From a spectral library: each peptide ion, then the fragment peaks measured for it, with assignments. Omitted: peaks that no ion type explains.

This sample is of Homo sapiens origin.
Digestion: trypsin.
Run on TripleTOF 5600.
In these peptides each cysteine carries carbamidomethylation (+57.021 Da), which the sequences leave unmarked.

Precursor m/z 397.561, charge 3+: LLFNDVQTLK
86.096	16.03 immonium L/I
120.081	11.57 immonium F
227.172	20.41 b2
260.199	9.46 y2
262.116	12.85 int FN
361.243	22.34 y3
374.246	9.72 b3
377.147	29.27 int FND
471.295	25.42 y4-H2O
472.283	37.79 y4-NH3
488.293	7.77 b4
489.300	100.00 y4
490.233	5.23 int LFND
586.291	10.44 b5-NH3
588.382	11.11 y5
603.315	67.04 b5
685.368	6.76 b6-NH3
702.380	6.07 b6
817.425	8.97 y7
Conf.: 99%

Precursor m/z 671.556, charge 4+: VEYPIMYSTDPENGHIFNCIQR
86.097	27.88 immonium L/I
110.071	22.11 immonium H
120.083	26.29 immonium F
136.073	51.46 immonium Y
175.117	29.71 y1
211.144	55.76 int PI
229.121	54.35 b2
374.206	30.79 int YPI
602.327	19.48 b5
621.300	19.59 y10-NH3 2+
629.812	26.15 y10 2+
690.349	36.28 y5
733.356	33.67 b6
734.345	40.60 y12-NH3 2+
742.857	100.00 y12 2+
837.396	84.08 y6
850.896	19.25 y14 2+
894.413	41.28 y15 2+
950.477	19.21 y7
1144.565	30.40 y9
Conf.: 99%